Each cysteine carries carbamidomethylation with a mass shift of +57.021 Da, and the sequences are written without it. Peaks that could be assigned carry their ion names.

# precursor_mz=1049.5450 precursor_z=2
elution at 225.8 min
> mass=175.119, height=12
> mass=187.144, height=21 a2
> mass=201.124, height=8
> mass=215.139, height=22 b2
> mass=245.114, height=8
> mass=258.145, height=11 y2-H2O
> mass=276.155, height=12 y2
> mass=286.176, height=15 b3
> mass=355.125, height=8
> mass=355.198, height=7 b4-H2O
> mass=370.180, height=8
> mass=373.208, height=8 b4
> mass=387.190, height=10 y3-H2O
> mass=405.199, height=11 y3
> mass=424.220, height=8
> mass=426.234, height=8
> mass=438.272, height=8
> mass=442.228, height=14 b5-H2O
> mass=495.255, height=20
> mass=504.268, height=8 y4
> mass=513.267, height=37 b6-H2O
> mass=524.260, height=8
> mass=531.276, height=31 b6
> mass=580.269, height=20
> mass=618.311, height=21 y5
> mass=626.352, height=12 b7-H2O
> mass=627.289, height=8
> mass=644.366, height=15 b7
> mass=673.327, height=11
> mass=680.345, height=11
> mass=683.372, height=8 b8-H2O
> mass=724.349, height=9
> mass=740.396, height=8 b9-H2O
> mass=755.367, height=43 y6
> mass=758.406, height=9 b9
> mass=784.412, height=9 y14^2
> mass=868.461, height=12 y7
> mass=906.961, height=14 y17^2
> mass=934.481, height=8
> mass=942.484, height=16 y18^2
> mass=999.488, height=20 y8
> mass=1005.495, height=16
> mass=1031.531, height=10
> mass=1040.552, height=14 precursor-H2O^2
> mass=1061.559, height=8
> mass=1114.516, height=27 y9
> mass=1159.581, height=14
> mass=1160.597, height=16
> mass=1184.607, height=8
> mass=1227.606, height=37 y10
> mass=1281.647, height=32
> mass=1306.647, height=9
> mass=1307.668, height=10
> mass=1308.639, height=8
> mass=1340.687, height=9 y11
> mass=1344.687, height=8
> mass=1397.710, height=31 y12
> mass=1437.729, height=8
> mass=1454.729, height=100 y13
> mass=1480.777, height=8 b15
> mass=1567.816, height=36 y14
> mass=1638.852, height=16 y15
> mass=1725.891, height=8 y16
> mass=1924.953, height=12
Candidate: TLASSAIGGILDMIHNVEEK
Conf.: 0.99
Modifications: none
Error: -1.0 ppm
Share of listed intensity explained: 68%
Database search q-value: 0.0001
Precursor neutral mass: 2097.075 Da

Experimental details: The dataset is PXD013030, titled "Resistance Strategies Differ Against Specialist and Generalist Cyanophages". Sample conditions: organism: Synechococcus; treatment: cyanophage infection. The enzyme used for digestion was trypsin. Mass spectrometer Q Exactive, fragmentation HCD.